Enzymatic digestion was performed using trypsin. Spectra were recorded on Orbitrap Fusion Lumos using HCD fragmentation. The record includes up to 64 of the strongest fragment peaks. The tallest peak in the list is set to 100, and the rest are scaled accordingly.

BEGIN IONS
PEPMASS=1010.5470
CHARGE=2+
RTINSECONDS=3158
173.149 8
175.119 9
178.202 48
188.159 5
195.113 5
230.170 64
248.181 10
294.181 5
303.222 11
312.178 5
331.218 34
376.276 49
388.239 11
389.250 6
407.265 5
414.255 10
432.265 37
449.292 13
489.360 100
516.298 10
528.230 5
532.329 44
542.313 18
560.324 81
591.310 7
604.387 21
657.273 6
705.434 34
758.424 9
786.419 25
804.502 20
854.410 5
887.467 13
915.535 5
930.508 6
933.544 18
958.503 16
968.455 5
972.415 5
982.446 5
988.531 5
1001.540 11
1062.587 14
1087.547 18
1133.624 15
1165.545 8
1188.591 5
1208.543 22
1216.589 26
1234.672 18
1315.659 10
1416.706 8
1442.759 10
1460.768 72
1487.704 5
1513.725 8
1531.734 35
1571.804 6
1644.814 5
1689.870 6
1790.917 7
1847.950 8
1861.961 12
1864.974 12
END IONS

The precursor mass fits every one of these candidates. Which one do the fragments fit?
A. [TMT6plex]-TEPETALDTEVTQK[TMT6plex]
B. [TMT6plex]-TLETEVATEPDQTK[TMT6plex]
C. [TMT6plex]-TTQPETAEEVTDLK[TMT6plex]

Final answer: C, [TMT6plex]-TTQPETAEEVTDLK[TMT6plex].

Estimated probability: 99%
Peak annotations: 376.276 y1 | 489.360 y2 | 604.387 y3 | 705.434 y4 | 804.502 y5 | 933.544 y6 | 1062.587 y7 | 1133.624 y8 | 1234.672 y9 | 1460.768 y11 | 1689.870 y13 | 331.218 b1 | 432.265 b2 | 560.324 b3 | 786.419 b5 | 887.467 b6 | 958.503 b7 | 1087.547 b8 | 1216.589 b9 | 1315.659 b10 | 1416.706 b11 | 1531.734 b12 | 1644.814 b13 | 915.535 y6-H2O | 1442.759 y11-H2O | 1571.804 y12-NH3 | 414.255 b2-H2O | 542.313 b3-H2O | 1513.725 b12-H2O | 303.222 a1 | 532.329 a3 | 758.424 a5 | 930.508 a7 | 1188.591 a9 | 1001.540 p-H2O(2+) | 528.230 int. PETAE | 657.273 int. PETAEE | 230.170 tag ion